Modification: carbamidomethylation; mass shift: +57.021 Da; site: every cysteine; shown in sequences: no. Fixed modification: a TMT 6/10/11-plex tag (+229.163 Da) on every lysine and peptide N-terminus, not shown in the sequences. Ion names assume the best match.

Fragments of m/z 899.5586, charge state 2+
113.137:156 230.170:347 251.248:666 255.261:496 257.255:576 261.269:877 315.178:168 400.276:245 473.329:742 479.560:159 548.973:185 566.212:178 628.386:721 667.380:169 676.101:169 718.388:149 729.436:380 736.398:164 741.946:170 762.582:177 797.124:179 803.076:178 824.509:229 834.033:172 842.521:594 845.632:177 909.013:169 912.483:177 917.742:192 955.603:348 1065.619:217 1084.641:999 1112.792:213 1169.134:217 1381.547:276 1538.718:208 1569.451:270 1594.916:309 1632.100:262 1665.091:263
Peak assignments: 473.329: y2 | 400.276: b2 | 628.386: b4 | 729.436: b5 | 842.521: b6 | 955.603: b7 | 1084.641: b8 | 824.509: b6-H2O | 230.170: cleaved tag
Proposed sequence: GILDTILEIQPK
Reliability: firm
Mods: only the fixed ones
Molecular formula: C77[13C]8H146N16[15N]2O23
Calculated mass: 1797.1017 Da
Precursor mass error: +0.5 ppm
Matched intensity: 37%
Bond coverage: 7 of 11
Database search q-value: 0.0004

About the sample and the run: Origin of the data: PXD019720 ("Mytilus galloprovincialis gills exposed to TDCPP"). In terms of species, the sample is from Mytilus galloprovincialis. The sample: run type: fraction series; material: gills; mixed conditions: control, solvent control (acetone) and TDCPP 10 µg/L at 7 and 28 days; extract: high pH reversed-phase peptide fraction; fraction: fraction 6. Enzyme used for proteolysis: trypsin. Measured on LTQ Orbitrap Elite.